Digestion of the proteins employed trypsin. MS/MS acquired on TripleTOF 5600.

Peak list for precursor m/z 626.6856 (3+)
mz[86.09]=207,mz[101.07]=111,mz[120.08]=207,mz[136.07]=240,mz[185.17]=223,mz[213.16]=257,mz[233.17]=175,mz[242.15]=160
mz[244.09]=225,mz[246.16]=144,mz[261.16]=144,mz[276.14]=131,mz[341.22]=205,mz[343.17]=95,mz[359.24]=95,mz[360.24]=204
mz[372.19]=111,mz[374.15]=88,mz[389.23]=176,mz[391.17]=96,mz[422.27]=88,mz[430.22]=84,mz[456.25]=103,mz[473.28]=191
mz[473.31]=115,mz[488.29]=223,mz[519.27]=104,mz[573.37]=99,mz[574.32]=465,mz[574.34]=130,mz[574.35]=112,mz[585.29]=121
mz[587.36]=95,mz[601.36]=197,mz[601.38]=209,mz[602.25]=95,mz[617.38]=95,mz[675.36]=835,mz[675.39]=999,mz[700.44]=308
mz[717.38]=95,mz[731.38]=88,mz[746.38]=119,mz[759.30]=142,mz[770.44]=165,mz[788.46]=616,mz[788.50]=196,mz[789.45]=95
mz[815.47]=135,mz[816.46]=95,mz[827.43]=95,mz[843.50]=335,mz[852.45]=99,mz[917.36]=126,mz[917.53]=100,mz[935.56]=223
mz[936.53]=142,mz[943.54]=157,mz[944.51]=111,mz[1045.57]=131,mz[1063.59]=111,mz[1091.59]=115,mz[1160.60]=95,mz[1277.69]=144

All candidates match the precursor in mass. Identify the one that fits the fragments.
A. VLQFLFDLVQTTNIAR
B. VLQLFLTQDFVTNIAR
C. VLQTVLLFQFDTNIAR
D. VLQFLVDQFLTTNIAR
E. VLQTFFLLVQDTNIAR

VLQFLVDQFLTTNIAR, option D. How many b and y ions does each candidate match? 9 for A, 9 for B, 6 for C, 14 for D and 6 for E.

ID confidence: high
What each peak is: Imm-L/I 86.09, Imm-F 120.08, a(2) 185.17, b(2) 213.16, y(2) 246.16, b(3) 341.22, y(3) 359.24, y(4)-NH3 456.25, y(4) 473.28, b(4) 488.29, a(5) 573.37, y(5) 574.34, b(5) 601.38, b(6) 700.44, y(7)-H2O 770.44, y(7) 788.46, b(7) 815.47, y(8)-H2O 917.53, b(8) 943.54, y(9)-H2O 1045.57, y(9) 1063.59, y(10)-H2O 1160.60, y(11) 1277.69